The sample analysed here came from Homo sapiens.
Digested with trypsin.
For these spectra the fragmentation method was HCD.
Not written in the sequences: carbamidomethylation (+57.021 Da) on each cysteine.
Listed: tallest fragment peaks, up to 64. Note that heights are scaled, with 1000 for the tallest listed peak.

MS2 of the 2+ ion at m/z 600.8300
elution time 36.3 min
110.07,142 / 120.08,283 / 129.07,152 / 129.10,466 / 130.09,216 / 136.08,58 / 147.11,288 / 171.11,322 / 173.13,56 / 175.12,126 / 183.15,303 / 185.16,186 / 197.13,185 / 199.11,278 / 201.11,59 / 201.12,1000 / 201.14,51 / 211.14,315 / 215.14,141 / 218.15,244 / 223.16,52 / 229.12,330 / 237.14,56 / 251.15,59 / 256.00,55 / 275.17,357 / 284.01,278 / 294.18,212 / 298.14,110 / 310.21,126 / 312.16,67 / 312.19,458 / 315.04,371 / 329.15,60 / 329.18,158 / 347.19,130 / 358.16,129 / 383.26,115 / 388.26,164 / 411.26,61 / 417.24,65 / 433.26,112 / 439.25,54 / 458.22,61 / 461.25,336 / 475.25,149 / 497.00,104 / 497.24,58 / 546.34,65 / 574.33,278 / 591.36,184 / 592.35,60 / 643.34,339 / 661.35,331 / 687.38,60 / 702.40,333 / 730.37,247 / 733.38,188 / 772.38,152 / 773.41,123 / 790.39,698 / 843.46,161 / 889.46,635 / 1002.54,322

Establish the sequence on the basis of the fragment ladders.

Taking the precursor at m/z 600.8300 with its charge of 2+, we get a neutral mass of 1199.645 Da.

The y series goes from the C-terminus, and its starting value is water plus a proton (19.018):
y1 147.11: +128.09 = K
y2 218.15: +71.04 = A
y3 347.19: +129.04 = E
y4 475.25: +128.06 = Q
y6 661.35: +186.10 = a mass that would fit S + V
y7 790.39: +129.04 = E
y8 889.46: +99.07 = V
y9 1002.54: +113.08 = L/I
From the final y ion to the full peptide (MH+): 198.11 = a mass that would fit P + T

b ions in order from the N-terminus, measured from a proton (1.007):
b2 199.11: +198.10 = a mass that would fit P + T
b3 312.19: +113.08 = L/I
b4 411.26: +99.07 = V

These singly charged ions give only part of the sequence: <198.10>LVE<186.10>QEAK. Read L as L or I.

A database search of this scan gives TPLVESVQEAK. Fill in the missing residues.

The gap of 198.10 is TP, calculated 198.100.
The gap of 186.10 is SV, calculated 186.100.
Its calculated mass is 1199.640 Da, and the precursor gives 1199.645.

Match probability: 99%
Ions assigned: y1-18 129.10 | y1-17 130.09 | y1 147.11 | a2 171.11 | internal PL-28 183.15 | b2 199.11 | y2-17 201.12 | internal PL 211.14 | y2 218.15 | internal VE 229.12 | b3-18 294.18 | internal PLV 310.21 | b3 312.19 | internal QEA 329.15 | y3-18 329.18 | y3 347.19 | a4 383.26 | b4 411.26 | internal PLVE 439.25 | y4-17 458.22 | y4 475.25 | y6-18 643.34 | y6 661.35 | y7-18 772.38 | y7 790.39 | y8 889.46 | y9 1002.54